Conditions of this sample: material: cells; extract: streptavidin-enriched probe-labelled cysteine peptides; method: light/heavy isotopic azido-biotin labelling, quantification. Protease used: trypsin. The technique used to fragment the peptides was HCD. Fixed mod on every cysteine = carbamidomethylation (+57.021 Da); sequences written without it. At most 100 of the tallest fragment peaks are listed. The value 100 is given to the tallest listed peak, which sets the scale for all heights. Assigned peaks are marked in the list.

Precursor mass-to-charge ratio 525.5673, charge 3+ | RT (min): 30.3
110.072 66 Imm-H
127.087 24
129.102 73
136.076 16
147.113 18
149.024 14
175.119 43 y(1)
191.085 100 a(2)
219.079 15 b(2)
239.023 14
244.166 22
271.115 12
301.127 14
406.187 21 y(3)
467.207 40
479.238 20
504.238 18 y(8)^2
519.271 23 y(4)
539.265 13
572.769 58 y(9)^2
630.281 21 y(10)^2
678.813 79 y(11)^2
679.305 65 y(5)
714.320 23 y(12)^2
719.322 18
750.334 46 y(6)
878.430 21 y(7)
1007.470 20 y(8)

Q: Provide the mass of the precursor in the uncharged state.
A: 1573.680 Da = 3 × (m/z − 1.00728).

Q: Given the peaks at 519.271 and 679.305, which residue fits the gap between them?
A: The step is 160.034; cysteine (C) with carbamidomethylation has residue mass 160.031 and matches it.

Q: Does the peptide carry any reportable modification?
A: The answer is yes: oxidation on M1.

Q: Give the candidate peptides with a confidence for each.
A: M(ox)APDHEKACIACR - 99%